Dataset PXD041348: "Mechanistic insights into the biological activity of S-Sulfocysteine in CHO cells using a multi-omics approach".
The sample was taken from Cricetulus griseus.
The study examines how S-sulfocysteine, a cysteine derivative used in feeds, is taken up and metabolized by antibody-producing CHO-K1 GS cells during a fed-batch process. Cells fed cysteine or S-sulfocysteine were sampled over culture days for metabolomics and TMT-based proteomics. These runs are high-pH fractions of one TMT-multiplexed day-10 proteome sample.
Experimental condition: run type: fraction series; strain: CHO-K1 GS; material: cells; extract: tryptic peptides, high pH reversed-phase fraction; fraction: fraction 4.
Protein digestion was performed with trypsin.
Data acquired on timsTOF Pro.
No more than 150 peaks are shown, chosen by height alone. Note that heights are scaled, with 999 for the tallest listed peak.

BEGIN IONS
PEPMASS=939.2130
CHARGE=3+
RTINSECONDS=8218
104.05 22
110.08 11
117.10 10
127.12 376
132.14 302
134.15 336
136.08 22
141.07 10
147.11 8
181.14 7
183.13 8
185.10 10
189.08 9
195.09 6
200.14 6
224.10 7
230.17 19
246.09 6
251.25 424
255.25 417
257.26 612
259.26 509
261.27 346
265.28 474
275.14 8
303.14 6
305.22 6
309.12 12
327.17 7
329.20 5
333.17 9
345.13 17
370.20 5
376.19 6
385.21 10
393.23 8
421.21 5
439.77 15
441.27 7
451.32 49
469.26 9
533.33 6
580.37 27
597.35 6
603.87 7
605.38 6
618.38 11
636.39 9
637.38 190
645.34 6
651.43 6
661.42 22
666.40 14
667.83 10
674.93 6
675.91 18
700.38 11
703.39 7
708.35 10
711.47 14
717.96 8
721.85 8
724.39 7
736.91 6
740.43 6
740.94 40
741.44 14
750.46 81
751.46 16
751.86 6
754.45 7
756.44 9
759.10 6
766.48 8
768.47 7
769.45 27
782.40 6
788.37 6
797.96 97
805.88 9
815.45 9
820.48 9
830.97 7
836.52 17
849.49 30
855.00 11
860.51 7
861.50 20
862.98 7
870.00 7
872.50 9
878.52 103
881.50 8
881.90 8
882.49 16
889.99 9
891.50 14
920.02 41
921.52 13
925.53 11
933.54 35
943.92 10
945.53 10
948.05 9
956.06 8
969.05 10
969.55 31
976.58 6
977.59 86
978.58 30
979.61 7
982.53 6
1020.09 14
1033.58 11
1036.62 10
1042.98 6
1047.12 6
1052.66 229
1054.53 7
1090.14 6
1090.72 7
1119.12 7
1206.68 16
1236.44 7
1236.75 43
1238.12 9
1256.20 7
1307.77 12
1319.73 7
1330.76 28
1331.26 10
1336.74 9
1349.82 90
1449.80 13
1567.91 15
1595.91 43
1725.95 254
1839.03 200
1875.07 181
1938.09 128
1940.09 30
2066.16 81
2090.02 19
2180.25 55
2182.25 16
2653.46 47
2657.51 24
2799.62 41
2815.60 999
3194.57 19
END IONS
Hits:
#1 [TMTpro]-VK[TMTpro]TDPSIMGGMIVQIGEK[TMTpro] - very strong, 99%
Cleavages seen: 14 of 17; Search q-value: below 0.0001
Fragment ions: [(104.05, "imm(M)"), (127.12, "reporter ion"), (132.14, "reporter ion"), (134.15, "reporter ion"), (439.77, "y5 2+"), (451.32, "y1"), (580.37, "y2"), (637.38, "y3"), (666.40, "b7-H2O 2+"), (740.94, "b8 2+"), (741.44, "b8 2+ isotope"), (750.46, "y4"), (751.46, "y4 isotope"), (769.45, "b9 2+"), (797.96, "b10 2+"), (860.51, "y5-H2O"), (861.50, "y5-NH3"), (878.52, "y5"), (882.49, "y14 2+"), (920.02, "b12 2+"), (933.54, "prec-NH3 3+"), (969.55, "b13 2+"), (977.59, "y6"), (1033.58, "b14 2+"), (1052.66, "b4"), (1090.14, "b15 2+"), (1206.68, "y17 2+"), (1236.75, "b6"), (1349.82, "b7"), (1725.95, "b11"), (1839.03, "b12"), (1938.09, "b13"), (2066.16, "b14"), (2815.60, "prec")]